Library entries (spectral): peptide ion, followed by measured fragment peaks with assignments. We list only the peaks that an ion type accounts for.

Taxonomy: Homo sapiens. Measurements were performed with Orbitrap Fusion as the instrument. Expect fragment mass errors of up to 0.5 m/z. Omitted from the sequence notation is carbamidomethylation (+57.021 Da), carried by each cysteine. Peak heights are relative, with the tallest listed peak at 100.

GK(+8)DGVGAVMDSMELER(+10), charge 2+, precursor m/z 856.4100
1) (185.1, 36%) = y1
2) (194.1, 20%) = b2
3) (309.2, 23%) = b3
4) (338.2, 27%) = a4
5) (366.2, 15%) = b4
6) (437.3, 32%) = a5
7) (465.3, 17%) = b5
8) (756.4, 17%) = y6-H2O
9) (757.3, 21%) = y6-NH3
10) (774.4, 93%) = y6
11) (775.3, 39%) = y6 iso1
12) (847.6, 32%) = precursor-H2O(2+)
13) (889.4, 23%) = y7
14) (1020.4, 44%) = y8
15) (1021.4, 21%) = y8 iso1
16) (1119.5, 41%) = y9
17) (1120.4, 22%) = y9 iso1
18) (1128.5, 19%) = a12
19) (1190.5, 28%) = y10
20) (1191.5, 15%) = y10 iso1
21) (1247.5, 100%) = y11
22) (1248.5, 67%) = y11 iso1
23) (1403.7, 27%) = y13
24) (1404.6, 19%) = y13 iso1
25) (1518.6, 31%) = y14
26) (1519.6, 18%) = y14 iso1
Assignment confidence: 0.99

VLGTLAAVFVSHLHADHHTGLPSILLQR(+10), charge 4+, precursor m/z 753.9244
1) (185.1, 100%) = y1
2) (213.1, 38%) = b2
3) (426.3, 13%) = y3
4) (691.6, 20%) = y12(2+)
5) (763.6, 15%) = y20(3+)
6) (796.5, 14%) = y21(3+)
7) (836.5, 47%) = y7
8) (837.5, 32%) = y7 iso1
9) (853.4, 20%) = y15(2+)
10) (881.7, 20%) = y24(3+)
11) (909.6, 16%) = y16(2+)
12) (978.1, 18%) = y17(2+)
13) (1006.6, 31%) = y9
14) (1007.5, 19%) = y9 iso1
15) (1021.7, 44%) = y18(2+)
16) (1071.3, 44%) = y19(2+)
17) (1107.6, 36%) = y10
18) (1108.5, 31%) = y10 iso1
19) (1135.7, 18%) = y20-H2O(2+)
20) (1144.8, 67%) = y20(2+)
21) (1194.4, 24%) = y21(2+)
22) (1229.8, 31%) = y22(2+)
23) (1244.6, 18%) = y11
24) (1265.2, 15%) = y23(2+)
25) (1381.7, 12%) = y12
Assignment confidence: 0.99

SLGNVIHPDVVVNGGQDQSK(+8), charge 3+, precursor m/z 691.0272
1) (173.1, 100%) = a2
2) (183.1, 10%) = b2-H2O
3) (201.1, 46%) = b2
4) (242.1, 11%) = y2
5) (243.1, 12%) = y4(2+)
6) (353.2, 8%) = y3-NH3
7) (370.1, 7%) = y3
8) (471.2, 7%) = b5
9) (485.3, 10%) = y4
10) (670.4, 12%) = y6
11) (721.4, 9%) = b7
12) (727.3, 24%) = y7
13) (728.4, 9%) = y7 iso1
14) (735.5, 7%) = y14-H2O(2+)
15) (744.4, 12%) = y14(2+)
16) (824.3, 14%) = y8-NH3
17) (825.4, 7%) = y8-NH3 iso1
18) (841.3, 37%) = y8
19) (842.3, 18%) = y8 iso1
20) (850.6, 7%) = y16(2+)
21) (933.4, 9%) = b9
22) (935.8, 11%) = y18(2+)
23) (940.4, 18%) = y9
24) (941.5, 8%) = y9 iso1
25) (1021.4, 7%) = y10-H2O
26) (1032.5, 20%) = b10
27) (1033.5, 8%) = b10 iso1
28) (1039.4, 17%) = y10
29) (1040.3, 7%) = y10 iso1
30) (1131.5, 17%) = b11
31) (1132.6, 12%) = b11 iso1
32) (1333.6, 7%) = y13-NH3
33) (1350.6, 29%) = y13
34) (1351.6, 25%) = y13 iso1
Assignment confidence: 0.99